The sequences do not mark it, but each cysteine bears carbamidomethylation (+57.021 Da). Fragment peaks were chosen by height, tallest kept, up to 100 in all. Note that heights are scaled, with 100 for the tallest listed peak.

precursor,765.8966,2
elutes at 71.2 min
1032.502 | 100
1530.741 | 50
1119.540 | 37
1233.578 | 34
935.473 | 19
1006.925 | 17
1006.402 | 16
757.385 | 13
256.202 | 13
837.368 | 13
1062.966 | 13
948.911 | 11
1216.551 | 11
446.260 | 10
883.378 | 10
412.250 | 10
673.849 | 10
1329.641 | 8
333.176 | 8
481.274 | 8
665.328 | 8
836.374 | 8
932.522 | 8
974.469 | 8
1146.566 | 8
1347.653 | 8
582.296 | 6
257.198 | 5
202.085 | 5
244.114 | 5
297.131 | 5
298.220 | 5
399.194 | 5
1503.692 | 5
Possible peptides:
1. IALNSPVCTEIGEK	90%
Mass error: +1.8 ppm; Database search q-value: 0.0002; From protein: protein-synthesizing GTPase (D915_002362, A0A4E0RDL4); Protein positions: 420-433; Taxon: Fasciola hepatica; Order taken from the database: I1-L3, P6-V7, C8-E10, G12-K14
Labelled peaks: 333.176 is y(3)+ | 446.260 is y(4)+ | 836.374 is y(7)+ | 1032.502 is y(9)+ | 1119.540 is y(10)+ | 1233.578 is y(11)+ | 412.250 is b(4)+ | 1216.551 is y(11)-NH3+ | 1329.641 is y(12)-NH3+ | 665.328 is y(12)-NH3++ | 481.274 is b(5)-H2O+ | 757.385 is prec-NH3++

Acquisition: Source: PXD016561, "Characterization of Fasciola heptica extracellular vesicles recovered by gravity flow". Sample source (organism): Fasciola hepatica. Sample details: material: extracellular vesicles from excretory-secretory products; time: adult stage, 5 h culture; extract: gravity flow dialysis isolation. Digestion of the proteins employed trypsin.